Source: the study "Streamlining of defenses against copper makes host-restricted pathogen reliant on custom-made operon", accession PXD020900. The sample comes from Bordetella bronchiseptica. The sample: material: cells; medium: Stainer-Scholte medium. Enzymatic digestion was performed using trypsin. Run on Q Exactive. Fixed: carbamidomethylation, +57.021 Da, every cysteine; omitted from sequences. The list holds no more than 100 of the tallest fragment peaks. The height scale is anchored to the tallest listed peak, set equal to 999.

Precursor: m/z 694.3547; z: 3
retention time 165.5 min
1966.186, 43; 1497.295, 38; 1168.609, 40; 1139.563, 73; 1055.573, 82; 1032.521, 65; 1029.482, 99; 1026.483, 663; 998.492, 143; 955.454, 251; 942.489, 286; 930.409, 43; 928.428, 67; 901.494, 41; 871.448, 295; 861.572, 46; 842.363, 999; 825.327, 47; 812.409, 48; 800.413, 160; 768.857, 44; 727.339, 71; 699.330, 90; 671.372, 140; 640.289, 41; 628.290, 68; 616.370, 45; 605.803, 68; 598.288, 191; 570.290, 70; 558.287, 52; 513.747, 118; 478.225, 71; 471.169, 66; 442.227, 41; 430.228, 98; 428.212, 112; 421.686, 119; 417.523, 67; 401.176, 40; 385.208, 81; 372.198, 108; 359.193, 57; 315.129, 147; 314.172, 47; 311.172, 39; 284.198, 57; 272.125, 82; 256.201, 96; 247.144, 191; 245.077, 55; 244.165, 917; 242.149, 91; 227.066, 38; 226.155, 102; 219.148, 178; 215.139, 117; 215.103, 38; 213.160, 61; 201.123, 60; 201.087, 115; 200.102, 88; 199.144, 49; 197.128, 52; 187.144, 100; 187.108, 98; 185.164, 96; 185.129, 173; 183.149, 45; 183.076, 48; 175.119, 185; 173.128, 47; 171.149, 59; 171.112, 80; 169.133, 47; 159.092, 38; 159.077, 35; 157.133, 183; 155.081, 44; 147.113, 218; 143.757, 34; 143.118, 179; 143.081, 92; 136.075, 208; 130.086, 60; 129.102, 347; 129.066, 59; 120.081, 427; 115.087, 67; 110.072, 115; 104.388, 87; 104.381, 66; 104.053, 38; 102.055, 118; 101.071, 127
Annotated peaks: 147.113 (y1) | 244.165 (y2) | 359.193 (y3) | 430.228 (y4) | 558.287 (y5) | 671.372 (y6) | 800.413 (y7) | 871.448 (y8) | 942.489 (y9) | 1055.573 (y10) | 372.198 (b4) | 598.288 (b6) | 727.339 (b7) | 842.363 (b8) | 421.686 (b8++) | 955.454 (b9) | 478.225 (b9++) | 1026.483 (b10) | 513.747 (b10++) | 1139.563 (b11) | 570.290 (b11++) | 605.803 (b12++) | 129.102 (y1-H2O) | 130.086 (y1-NH3) | 226.155 (y2-H2O) | 825.327 (b8-NH3) | 998.492 (a10) | 115.087 (int. AA-CO) | 143.081 (int. AA) | 157.133 (int. LA-CO) | 159.077 (int. GT) | 183.076 (int. AE-H2O) | 185.129 (int. LA) | 200.102 (int. QA) | 201.087 (int. AE) | 227.066 (int. ED-H2O) | 242.149 (int. LQ) | 245.077 (int. ED) | 272.125 (int. AAE) | 314.172 (int. AEL) | 315.129 (int. QAD) | 385.208 (int. LAAE) | 428.212 (int. LQAD) | 442.227 (int. AELQ) | 471.169 (int. PEED) | 101.071 (imm(Q)) | 102.055 (imm(E))
Putative peptide: RGGTPEEDLALAAELQADPK
Estimated confidence: firm
PTMs: none | Chemical formula: C88H145N25O33 | Share of listed intensity explained: 66% | Bond coverage: 15 of 19 | Protein's organism: Bordetella bronchiseptica | Order taken from the database: R1-T4, P5-E6